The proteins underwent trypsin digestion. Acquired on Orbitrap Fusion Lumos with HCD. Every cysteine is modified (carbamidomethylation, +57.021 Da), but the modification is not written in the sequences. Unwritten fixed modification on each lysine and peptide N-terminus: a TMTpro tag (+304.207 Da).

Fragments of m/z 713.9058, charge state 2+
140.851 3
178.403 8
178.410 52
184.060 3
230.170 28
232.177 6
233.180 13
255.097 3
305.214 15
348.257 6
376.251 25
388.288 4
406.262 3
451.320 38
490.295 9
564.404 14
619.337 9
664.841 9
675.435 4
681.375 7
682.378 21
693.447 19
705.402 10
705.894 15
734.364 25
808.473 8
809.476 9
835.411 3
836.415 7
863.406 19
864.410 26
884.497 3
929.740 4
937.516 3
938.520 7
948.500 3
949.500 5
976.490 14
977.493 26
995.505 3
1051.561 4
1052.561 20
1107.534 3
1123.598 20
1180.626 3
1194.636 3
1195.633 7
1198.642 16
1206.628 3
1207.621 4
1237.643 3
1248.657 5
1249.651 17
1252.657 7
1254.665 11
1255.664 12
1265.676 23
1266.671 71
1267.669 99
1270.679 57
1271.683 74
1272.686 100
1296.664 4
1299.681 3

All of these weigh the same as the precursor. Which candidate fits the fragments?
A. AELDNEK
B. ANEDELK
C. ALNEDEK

Result: B, ANEDELK. Matched b and y ions per candidate: 4 for A, 12 for B and 4 for C.

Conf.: fairly confident
Alternatives: ANEDEIK (doubtful)
Fragment assignments (top candidate): y_1 451.320, y_2 564.404, y_3 693.447, y_4 808.473, y_5 937.516, y_6 1051.561, b_1 376.251, b_2 490.295, b_3 619.337, b_4 734.364, b_5 863.406, b_6 976.490, y_3-H2O 675.435, a_1 348.257, a_5 835.411, a_6 948.500, cleaved tag 305.214